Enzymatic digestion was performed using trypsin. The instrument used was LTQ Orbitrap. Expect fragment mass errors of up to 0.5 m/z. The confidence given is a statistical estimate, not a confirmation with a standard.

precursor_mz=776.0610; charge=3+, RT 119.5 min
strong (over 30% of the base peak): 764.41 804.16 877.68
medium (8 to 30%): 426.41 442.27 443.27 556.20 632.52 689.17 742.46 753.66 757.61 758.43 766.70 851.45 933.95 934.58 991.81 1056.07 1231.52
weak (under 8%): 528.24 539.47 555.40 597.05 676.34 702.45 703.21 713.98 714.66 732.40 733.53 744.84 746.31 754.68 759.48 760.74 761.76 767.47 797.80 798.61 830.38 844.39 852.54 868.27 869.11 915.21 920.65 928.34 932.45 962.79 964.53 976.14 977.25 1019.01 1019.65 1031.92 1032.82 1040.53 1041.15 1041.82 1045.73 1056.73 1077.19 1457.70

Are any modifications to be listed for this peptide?
No modifications to list.

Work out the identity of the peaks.
426.41 → y7^2
442.27 → b4-18
556.20 → b5-17
597.05 → y10^2
632.52 → y11^2
689.17 → y12^2
753.66 → y13^2
804.16 → y14^2
851.45 → y7
852.54 → y7 M+1
877.68 → y15^2
932.45 → b8-18
933.95 → y16^2
964.53 → y8
991.81 → y17^2
1056.07 → y18^2
1231.52 → b11-18
1457.70 → b13-18

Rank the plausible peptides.
1) QSEDIFTELADILHSNQIPR (prob. 0.99)

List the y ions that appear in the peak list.
y7, y8, y10, y11, y12, y13, y14, y15, y16, y17 and y18.

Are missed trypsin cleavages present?
None were missed.

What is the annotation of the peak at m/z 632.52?
mz=632.52; ion=y11^2; description=the last 11 residues (ADILHSNQIPR), charge 2+